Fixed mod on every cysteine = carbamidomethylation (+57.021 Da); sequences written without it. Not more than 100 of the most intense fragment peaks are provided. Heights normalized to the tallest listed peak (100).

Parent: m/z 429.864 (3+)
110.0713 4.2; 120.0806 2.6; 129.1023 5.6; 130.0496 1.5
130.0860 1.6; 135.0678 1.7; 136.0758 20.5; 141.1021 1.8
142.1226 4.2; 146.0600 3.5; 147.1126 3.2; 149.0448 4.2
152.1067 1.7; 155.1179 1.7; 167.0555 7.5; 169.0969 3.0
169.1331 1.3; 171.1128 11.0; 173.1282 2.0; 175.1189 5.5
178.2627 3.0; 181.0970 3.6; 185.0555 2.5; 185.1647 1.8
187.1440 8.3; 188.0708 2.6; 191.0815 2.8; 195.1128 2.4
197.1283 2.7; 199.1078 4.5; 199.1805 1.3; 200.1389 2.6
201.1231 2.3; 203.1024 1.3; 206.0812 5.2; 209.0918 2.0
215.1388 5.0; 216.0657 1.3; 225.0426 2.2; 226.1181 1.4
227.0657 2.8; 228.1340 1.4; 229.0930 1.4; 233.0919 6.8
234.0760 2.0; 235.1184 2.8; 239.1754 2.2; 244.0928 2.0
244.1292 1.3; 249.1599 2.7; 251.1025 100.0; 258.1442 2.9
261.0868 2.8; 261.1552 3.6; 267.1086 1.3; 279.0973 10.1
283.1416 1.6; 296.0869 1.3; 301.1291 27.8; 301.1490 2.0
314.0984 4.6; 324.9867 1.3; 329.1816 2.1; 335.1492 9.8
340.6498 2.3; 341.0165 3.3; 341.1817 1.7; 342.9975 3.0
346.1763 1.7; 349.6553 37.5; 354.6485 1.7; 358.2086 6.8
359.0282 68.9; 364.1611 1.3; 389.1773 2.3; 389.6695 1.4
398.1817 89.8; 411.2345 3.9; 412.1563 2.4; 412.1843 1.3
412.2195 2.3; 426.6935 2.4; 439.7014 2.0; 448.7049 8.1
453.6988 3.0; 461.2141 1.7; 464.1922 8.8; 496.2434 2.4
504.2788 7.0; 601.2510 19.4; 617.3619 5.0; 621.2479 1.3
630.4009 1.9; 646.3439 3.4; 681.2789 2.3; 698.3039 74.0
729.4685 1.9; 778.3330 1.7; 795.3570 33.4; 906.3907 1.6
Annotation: 175.12 = y(1), 335.15 = y(2), 464.19 = y(3), 601.25 = y(4), 301.13 = y(4)++, 698.30 = y(5), 349.66 = y(5)++, 795.36 = y(6), 398.18 = y(6)++, 448.70 = y(7)++, 279.10 = b(2), 681.28 = y(5)-NH3, 340.65 = y(5)-H2O++, 778.33 = y(6)-NH3, 389.18 = y(6)-H2O++, 389.67 = y(6)-NH3++, 439.70 = y(7)-H2O++, 496.24 = y(8)-H2O++, 261.09 = b(2)-H2O, 251.10 = a(2), 171.11 = internal TP-CO, 181.10 = internal TP-H2O, 187.14 = internal LT-CO, 195.11 = internal PP, 197.13 = internal LT-H2O, 199.11 = internal TP, 215.14 = internal LT, 235.12 = internal PH, 267.11 = internal HE, 364.16 = internal PHE, 461.21 = internal PPHE, 621.25 = internal PPHEC, 110.07 = imm H, 136.08 = imm Y
Candidate sequences:
1) DYLTPPHECR	very strong
Modifications: only the fixed ones
Chemical formula: C55H82N16O18S
Source protein: DNA-directed RNA polymerase III subunit RPC2 (RET1, P22276)
Measured neutral mass: 1286.570 Da
Residues whose order the peaks leave open: D1-Y2

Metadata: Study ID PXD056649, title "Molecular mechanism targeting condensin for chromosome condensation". Origin (species): Saccharomyces cerevisiae. Purified proteins crosslinked with BS3 (or EDC/NHS), resolved by SDS-PAGE, bands reduced, alkylated, digested with GluC plus trypsin or trypsin only; EASY-Spray 50 cm C18 nanoLC, Orbitrap Fusion Lumos, high/high MS and MS2 in Orbitrap. Sample conditions: material: recombinant full-length Sgo1 with condensin holo-complex; treatment: BS3 crosslinking; extract: gel band, GluC then trypsin digest. Cleavage enzyme: trypsin. The instrument used was Orbitrap Fusion Lumos.